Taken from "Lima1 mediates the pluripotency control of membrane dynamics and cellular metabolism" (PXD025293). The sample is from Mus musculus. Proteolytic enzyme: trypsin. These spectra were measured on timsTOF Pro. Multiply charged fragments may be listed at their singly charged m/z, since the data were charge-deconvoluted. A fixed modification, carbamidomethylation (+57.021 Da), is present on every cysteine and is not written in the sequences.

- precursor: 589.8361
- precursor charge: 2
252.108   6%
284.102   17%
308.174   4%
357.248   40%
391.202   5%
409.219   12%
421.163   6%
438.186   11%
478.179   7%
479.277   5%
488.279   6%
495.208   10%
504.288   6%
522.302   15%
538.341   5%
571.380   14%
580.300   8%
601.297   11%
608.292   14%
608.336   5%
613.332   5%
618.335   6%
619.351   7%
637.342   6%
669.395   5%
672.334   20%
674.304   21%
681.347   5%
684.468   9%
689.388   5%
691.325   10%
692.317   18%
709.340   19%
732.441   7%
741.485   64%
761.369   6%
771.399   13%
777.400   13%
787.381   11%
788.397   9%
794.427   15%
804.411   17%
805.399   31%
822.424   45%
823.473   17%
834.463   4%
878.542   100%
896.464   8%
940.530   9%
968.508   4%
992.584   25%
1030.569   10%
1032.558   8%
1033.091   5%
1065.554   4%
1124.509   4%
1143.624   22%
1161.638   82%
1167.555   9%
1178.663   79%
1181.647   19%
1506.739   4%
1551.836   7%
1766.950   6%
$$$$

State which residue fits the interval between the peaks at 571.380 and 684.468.
gap=113.088; residue=leucine or isoleucine (L/I); residue mass=113.084

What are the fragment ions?
357.25 = y3+, 571.38 = y5+, 684.47 = y6+, 741.49 = y7+, 878.54 = y8+, 992.58 = y9+, 438.19 = b3+, 495.21 = b4+, 608.29 = b5+, 709.34 = b6+, 822.42 = b7+, 1032.56 = b9+, 488.28 = y9-NH3++, 284.10 = b2-NH3+, 421.16 = b3-NH3+, 478.18 = b4-NH3+, 691.33 = b6-H2O+, 692.32 = b6-NH3+, 804.41 = b7-H2O+, 805.40 = b7-NH3+, 580.30 = a5+, 681.35 = a6+, 794.43 = a7+, 1178.66 = precursor+, 252.11 = int. NH, 409.22 = int. HGIT

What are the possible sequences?
WNHGITLPLK [high, 99%]

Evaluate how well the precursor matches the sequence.
Theory gives m/z 589.8377; the error is then -2.7 ppm.